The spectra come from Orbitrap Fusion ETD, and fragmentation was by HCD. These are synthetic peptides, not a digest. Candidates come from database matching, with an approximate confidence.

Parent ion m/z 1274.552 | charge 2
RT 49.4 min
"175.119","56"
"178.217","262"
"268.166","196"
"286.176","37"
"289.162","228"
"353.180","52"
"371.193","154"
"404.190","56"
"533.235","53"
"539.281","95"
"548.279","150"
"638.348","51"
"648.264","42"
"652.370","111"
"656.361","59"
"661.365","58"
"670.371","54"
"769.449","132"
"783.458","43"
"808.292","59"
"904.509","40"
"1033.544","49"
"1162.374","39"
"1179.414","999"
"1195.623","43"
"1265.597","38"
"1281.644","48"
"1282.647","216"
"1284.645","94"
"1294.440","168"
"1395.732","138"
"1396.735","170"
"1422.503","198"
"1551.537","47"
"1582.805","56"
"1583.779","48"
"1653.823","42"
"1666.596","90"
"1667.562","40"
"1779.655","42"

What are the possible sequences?
VSVIEQLLDEGADPNC(cam)C(cam)DEDNR
Confidence: very strong, 99%
Other possibilities: none in contention

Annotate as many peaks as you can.
175.119 is y1; 268.166 is b3-H2O; 286.176 is b3; 289.162 is y2; 353.180 is int IEQ-H2O; 371.193 is int IEQ; 404.190 is y3; 533.235 is y4; 638.348 is b6-H2O; 648.264 is y5; 656.361 is b6; 769.449 is b7; 808.292 is y6; 1162.374 is y9-NH3; 1179.414 is y9; 1294.440 is y10; 1422.503 is y12; 1551.537 is y13; 1666.596 is y14; 1779.655 is y15